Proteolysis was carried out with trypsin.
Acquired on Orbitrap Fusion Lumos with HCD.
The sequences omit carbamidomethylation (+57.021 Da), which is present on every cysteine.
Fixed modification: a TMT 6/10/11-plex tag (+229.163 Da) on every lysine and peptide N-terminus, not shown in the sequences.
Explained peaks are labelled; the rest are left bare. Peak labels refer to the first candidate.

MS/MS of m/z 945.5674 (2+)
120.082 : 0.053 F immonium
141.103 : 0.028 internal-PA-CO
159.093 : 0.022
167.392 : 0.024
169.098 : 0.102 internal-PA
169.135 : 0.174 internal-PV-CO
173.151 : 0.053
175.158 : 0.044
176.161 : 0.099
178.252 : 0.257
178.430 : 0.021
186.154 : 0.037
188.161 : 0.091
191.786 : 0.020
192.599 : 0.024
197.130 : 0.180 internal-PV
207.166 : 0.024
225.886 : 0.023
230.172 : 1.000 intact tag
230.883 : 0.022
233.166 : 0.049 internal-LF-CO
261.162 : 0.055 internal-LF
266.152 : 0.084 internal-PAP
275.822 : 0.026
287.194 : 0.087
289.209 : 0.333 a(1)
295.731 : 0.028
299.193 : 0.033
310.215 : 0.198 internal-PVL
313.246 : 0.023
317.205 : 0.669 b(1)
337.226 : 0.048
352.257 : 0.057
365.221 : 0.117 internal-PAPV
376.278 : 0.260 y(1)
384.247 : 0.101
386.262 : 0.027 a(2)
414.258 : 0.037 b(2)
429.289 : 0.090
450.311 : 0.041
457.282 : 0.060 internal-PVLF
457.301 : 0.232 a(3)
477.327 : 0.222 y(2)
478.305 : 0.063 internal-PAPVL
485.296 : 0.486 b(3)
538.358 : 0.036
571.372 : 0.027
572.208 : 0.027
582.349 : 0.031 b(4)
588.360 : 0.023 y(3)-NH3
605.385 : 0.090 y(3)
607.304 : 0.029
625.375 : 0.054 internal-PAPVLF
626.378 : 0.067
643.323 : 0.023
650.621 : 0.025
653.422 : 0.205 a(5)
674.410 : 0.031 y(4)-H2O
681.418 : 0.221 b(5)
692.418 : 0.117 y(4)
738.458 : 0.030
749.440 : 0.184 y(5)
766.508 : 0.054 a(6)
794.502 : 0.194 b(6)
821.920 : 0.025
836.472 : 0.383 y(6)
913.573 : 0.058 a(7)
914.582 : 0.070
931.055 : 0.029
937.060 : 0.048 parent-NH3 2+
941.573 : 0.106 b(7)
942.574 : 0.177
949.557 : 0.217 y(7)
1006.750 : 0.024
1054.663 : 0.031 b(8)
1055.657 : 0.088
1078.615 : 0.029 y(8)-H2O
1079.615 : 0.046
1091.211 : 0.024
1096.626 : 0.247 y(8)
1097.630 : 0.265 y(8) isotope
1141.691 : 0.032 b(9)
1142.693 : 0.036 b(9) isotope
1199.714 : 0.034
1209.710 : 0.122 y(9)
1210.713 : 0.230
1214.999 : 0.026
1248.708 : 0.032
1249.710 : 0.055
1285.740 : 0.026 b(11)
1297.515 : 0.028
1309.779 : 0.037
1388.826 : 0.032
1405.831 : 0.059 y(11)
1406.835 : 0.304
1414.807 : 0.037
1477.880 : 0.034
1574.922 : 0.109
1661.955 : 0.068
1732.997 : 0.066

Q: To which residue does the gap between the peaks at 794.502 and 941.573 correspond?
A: The residue mass of phenylalanine (F) is 147.068, which matches the gap of 147.071.

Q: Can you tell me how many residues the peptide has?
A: The peptide is 14 residues long.

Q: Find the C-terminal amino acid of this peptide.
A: Lysine (K)

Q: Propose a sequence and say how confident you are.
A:
#1 SPAPVLFISGSQTK, almost certain